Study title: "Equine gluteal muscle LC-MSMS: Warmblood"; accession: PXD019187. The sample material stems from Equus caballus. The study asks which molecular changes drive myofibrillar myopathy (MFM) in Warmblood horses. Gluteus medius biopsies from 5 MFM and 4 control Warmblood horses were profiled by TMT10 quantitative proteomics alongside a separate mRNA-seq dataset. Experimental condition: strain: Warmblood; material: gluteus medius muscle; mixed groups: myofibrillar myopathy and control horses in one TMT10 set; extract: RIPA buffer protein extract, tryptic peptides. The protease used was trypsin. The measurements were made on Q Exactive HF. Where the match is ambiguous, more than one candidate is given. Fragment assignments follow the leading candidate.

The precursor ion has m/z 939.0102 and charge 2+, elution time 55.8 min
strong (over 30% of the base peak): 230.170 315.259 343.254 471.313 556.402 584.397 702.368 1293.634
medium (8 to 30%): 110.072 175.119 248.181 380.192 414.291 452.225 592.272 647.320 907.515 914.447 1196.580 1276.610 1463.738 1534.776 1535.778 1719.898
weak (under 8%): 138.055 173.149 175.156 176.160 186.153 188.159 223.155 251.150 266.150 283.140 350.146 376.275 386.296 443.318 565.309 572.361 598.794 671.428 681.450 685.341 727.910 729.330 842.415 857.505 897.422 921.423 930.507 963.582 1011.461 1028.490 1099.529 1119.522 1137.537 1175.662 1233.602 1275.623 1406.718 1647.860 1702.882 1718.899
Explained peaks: 175.119 y1 +R, 452.225 y4 +GGY, 565.309 y5 +I, 702.368 y6 +H, 914.447 y8 +PD, 1028.490 y9 +N, 1099.529 y10 +A, 1196.580 y11 +P, 598.794 y11^2, 1293.634 y12 +P, 647.320 y12^2, 1406.718 y13 +L, 1463.738 y14 +G, 1534.776 y15 +A, 343.254 b1 +[TMT6plex]-I, 414.291 b2 +A, 471.313 b3 +G, 584.397 b4 +L, 681.450 b5 +P, 963.582 b8 +PAN, 1175.662 b10 +PD, 685.341 y6-NH3, 897.422 y8-NH3, 1011.461 y9-NH3, 1275.623 y12-H2O, 1276.610 y12-NH3, 315.259 a1, 386.296 a2, 443.318 a3, 556.402 a4, 930.507 p-NH3^2, 223.155 internal HI-CO, 251.150 internal HI, 266.150 internal PPA, 283.140 internal PAN, 350.146 internal PDH, 380.192 internal PPAN, 592.272 internal PPANPD, 110.072 imm H, 230.170 cleaved tag, 1535.778 y15 iso1
Candidates:
1) [TMT6plex]-IAGLPPANPDHIGGYR, confident, 99%
PTMs: a TMT 6/10/11-plex tag on the N-terminus; Calculated monoisotopic mass: 1876.0158 Da; Precursor mass error: -5.3 ppm; Share of listed intensity explained: 87%; Backbone bonds with an ion: 12 of 15; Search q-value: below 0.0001